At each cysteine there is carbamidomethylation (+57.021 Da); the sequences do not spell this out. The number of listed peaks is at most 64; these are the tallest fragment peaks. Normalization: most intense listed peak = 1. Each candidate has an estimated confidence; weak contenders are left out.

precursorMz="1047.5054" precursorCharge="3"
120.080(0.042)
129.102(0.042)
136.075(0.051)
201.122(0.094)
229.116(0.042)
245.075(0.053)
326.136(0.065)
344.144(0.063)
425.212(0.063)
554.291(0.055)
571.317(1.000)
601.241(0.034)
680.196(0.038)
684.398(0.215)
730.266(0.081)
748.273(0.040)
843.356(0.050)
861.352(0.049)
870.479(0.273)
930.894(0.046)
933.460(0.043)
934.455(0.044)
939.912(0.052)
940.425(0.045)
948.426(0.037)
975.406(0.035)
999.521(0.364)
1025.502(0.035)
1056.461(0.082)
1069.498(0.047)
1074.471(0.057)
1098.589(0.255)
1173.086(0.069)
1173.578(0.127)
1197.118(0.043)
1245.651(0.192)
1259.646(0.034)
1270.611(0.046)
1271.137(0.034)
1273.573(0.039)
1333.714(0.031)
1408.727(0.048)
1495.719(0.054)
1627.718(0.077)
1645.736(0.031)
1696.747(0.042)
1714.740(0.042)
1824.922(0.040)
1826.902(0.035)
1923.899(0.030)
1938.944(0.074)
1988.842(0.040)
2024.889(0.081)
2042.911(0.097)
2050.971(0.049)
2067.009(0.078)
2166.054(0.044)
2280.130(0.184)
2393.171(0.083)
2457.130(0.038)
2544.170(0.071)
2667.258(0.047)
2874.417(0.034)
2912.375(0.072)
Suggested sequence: EVDEQM(+15.99)LNVQNKNSSYFVEWIPNNVK
Confidence: 0.99
Calculated monoisotopic mass: 3139.4921 Da
Explained intensity: 80%
Bond coverage: 18 of 25
Measured neutral mass: 3139.494 Da
Residues whose order the peaks leave open: E1-V2, E4-Q5, K12-S14, N23-K26
Identified fragments: {"120.080": "imm(F)", "129.102": "y1-H2O", "136.075": "imm(Y)", "201.122": "a2", "229.116": "b2", "245.075": "internal-DE", "326.136": "b3-H2O", "344.144": "b3", "425.212": "internal-PNNV", "554.291": "y5-NH3", "571.317": "y5", "601.241": "b5", "684.398": "y6", "730.266": "b6-H2O", "748.273": "b6", "843.356": "b7-H2O", "861.352": "b7", "870.479": "y7", "939.912": "b16-NH3²⁺", "948.426": "b16²⁺", "975.406": "b8", "999.521": "y8", "1025.502": "y17-NH3²⁺", "1056.461": "b9-H2O", "1074.471": "b9", "1098.589": "y9", "1197.118": "y20²⁺", "1245.651": "y10", "1270.611": "y21²⁺", "1408.727": "y11", "1627.718": "b14-H2O", "1645.736": "b14", "1714.740": "b15-H2O", "1824.922": "y15", "1938.944": "y16", "2024.889": "b17-H2O", "2042.911": "b17", "2067.009": "y17", "2280.130": "y19", "2457.130": "b20", "2667.258": "b22", "2912.375": "y24"}

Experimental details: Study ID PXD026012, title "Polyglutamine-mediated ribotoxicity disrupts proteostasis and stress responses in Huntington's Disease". Organisms in this study: Homo sapiens and Mus musculus. Sample details: method: HCD, Orbitrap MS/MS peak list (MaxQuant). The digest was prepared with trypsin. The peak lists were processed by MaxQuant, which moves fragments of known charge to their 1+ m/z.